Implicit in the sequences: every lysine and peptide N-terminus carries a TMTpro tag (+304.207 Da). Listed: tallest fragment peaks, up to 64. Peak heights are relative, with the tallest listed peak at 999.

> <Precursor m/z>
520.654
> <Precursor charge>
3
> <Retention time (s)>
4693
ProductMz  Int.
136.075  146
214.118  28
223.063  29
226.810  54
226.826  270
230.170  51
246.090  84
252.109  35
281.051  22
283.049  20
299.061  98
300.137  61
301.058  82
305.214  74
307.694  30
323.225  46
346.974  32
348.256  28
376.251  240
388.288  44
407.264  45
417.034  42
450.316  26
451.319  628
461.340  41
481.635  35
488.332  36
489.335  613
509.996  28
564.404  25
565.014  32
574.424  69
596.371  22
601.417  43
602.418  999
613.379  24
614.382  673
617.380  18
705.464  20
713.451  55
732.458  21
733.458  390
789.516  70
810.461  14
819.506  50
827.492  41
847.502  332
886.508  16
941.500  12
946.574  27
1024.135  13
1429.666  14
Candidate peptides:
1. ALLMNVYK, moderate, 75%
2. AILMNVYK, very weak, 25%
Matched peaks for the first candidate:
m/z 136.075: immonium Y
m/z 214.118: int NV
m/z 246.090: int MN
m/z 305.214: whole tag
m/z 307.694: y2++
m/z 348.256: a1
m/z 376.251: b1
m/z 451.319: y1
m/z 461.340: a2
m/z 489.335: b2
m/z 574.424: a3
m/z 596.371: y2-H2O
m/z 602.418: b3
m/z 614.382: y2
m/z 705.464: a4
m/z 713.451: y3
m/z 733.458: b4
m/z 810.461: y4-NH3
m/z 819.506: a5
m/z 827.492: y4
m/z 847.502: b5
m/z 941.500: y5-NH3
m/z 946.574: b6

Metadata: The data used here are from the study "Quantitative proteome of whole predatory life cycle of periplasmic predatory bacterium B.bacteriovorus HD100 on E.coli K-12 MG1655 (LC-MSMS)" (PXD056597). Sample from Bdellovibrio bacteriovorus HD100. Conditions of this sample: strain: HD100 and K-12 MG1655; material: cell pellet; genotype: wild type; medium: Ca/HEPES buffer. Cleavage enzyme: trypsin. MS instrument: Orbitrap Fusion Lumos.